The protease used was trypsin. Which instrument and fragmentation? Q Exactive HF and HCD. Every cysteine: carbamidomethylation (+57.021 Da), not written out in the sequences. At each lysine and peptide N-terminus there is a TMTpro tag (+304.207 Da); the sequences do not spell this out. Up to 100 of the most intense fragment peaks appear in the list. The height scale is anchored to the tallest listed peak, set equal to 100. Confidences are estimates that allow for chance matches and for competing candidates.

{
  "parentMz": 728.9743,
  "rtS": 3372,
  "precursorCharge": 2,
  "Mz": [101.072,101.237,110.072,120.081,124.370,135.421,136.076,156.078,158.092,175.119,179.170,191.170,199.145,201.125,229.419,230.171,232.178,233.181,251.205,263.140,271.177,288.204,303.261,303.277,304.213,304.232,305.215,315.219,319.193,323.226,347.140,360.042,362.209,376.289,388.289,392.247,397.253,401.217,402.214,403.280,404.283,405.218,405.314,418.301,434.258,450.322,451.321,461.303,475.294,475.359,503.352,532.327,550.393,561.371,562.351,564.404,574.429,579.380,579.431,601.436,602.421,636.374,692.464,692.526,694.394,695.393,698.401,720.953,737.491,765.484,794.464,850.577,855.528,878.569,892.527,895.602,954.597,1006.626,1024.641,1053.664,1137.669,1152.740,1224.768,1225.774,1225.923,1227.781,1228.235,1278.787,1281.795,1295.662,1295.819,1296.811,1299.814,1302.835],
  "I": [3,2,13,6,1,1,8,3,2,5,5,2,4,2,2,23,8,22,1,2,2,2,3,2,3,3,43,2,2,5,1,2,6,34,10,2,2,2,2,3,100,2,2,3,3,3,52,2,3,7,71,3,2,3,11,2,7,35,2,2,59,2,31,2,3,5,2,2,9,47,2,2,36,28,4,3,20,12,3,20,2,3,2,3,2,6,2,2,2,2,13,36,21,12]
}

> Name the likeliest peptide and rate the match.
VVVYLQK
Probability: 99%
Competing matches: -

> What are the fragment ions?
101.072 is immonium Q | 136.076 is immonium Y | 199.145 is internal VV | 263.140 is internal VY | 305.215 is whole tag | 362.209 is internal VVY | 376.289 is a1 | 404.283 is b1 | 451.321 is y1 | 475.294 is internal VVYL | 475.359 is a2 | 503.352 is b2 | 561.371 is y2-H2O | 562.351 is y2-NH3 | 574.429 is a3 | 579.380 is y2 | 602.421 is b3 | 692.464 is y3 | 737.491 is a4 | 765.484 is b4 | 850.577 is a5 | 855.528 is y4 | 878.569 is b5 | 954.597 is y5 | 1006.626 is b6 | 1053.664 is y6

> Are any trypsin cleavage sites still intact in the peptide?
No, none.

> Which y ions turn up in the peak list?
y1, y2, y3, y4, y5 and y6.

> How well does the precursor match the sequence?
A theoretical m/z of 728.9728 puts the error at +2.1 ppm.

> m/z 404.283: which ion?
At m/z 404.283 the ion is b1, which denotes the first residue (V), charge 1+.